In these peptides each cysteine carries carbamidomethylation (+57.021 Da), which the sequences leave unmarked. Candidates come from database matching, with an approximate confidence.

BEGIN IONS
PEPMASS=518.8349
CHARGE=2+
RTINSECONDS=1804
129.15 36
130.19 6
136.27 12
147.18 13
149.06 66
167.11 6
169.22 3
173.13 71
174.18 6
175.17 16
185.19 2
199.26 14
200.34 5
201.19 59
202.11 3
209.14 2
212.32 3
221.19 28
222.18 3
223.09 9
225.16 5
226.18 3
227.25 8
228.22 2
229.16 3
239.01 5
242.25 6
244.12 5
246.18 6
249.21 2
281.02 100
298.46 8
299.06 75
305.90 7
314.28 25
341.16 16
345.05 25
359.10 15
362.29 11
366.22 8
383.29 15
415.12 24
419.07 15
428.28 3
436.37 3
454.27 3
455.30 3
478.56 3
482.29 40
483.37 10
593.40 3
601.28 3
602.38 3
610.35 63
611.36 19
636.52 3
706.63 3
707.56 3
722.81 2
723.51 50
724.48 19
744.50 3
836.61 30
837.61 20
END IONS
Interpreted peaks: 175.17 -> y1 +R; 246.18 -> y2 +A; 383.29 -> y3 +H; 482.29 -> y4 +V; 610.35 -> y5 +K; 723.51 -> y6 +I; 362.29 -> y6^2+; 836.61 -> y7 +I; 419.07 -> y7^2+; 201.19 -> b2 +SI; 314.28 -> b3 +I; 229.16 -> y2-NH3; 366.22 -> y3-NH3; 593.40 -> y5-NH3; 636.52 -> b6-H2O; 173.13 -> a2; 483.37 -> y4 isotope; 611.36 -> y5 isotope; 724.48 -> y6 isotope; 837.61 -> y7 isotope
Likeliest peptide: SIIIKVHAR, probability 99%
Elemental formula: C47H85N15O11; Bonds covered: 7 of 8; Measured neutral mass: 1035.655 Da; Order not shown by the fragments: S1-I2

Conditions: Source species: Flavobacterium sp. 316. Sample details: strain: DSM2064 (UW101); treatment: phosphate replete; dose: 1.4 mM KH2PO4; medium: Minimal A medium with glucose. Protein digestion was performed with trypsin. Acquisition instrument: Orbitrap Fusion ETD. MS2 resolution: low (0.5 m/z tolerance).